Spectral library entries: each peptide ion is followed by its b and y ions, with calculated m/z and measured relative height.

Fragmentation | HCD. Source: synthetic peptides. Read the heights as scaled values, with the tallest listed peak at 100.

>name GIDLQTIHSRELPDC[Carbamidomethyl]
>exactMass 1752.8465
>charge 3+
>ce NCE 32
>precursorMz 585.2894
[171.113 41] (b2)
[179.048 39] (y1)
[286.140 29] (b3)
[294.075 14] (y2)
[391.128 100] (y3)
[399.224 3] (b4)
[483.256 3] (b9(2+))
[504.212 5] (y4)
[507.227 13] (y8(2+))
[527.282 2] (b5)
[561.307 1] (b10(2+))
[563.769 3] (y9(2+))
[614.293 9] (y10(2+))
[625.828 8] (b11(2+))
[628.330 1] (b6)
[678.322 11] (y11(2+))
[682.370 4] (b12(2+))
[734.864 15] (y12(2+))
[788.410 5] (b14(2+))
[789.356 4] (y6)
[792.378 73] (y13(2+))
[876.388 19] (y7)
[965.505 4] (b9)
[1013.447 35] (y8)
[1126.531 9] (y9)
[1227.579 12] (y10)
[1355.637 2] (y11)
END

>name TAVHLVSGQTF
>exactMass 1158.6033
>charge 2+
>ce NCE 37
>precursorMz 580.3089
[166.086 100] (y1)
[173.092 19] (b2)
[267.134 54] (y2)
[272.160 4] (b3)
[354.706 2] (b7(2+))
[409.219 77] (b4)
[522.303 96] (b5)
[621.372 54] (b6)
[708.404 14] (b7)
[765.425 12] (b8)
[893.484 14] (b9)
END

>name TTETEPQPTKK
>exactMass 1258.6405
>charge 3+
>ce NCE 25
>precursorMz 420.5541
[147.113 11] (y1)
[203.103 50] (b2)
[349.713 47] (y6(2+))
[464.759 30] (y8(2+))
[473.308 100] (y4)
[529.280 91] (y9(2+))
[562.235 9] (b5)
[579.804 39] (y10(2+))
[698.420 38] (y6)
END

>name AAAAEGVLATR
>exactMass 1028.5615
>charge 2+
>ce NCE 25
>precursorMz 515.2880
[143.081 41] (b2)
[175.119 4] (y1)
[214.119 57] (b3)
[276.167 9] (y2)
[285.156 25] (b4)
[347.204 22] (y3)
[373.214 5] (y7(2+))
[408.732 6] (y8(2+))
[414.198 19] (b5)
[444.251 16] (y9(2+))
[460.288 47] (y4)
[471.220 6] (b6)
[479.769 4] (y10(2+))
[559.356 15] (y5)
[570.288 9] (b7)
[616.378 100] (y6)
[683.372 4] (b8)
[745.420 71] (y7)
[754.409 1] (b9)
[816.457 45] (y8)
[855.457 1] (b10)
[887.495 29] (y9)
[958.532 1] (y10)
END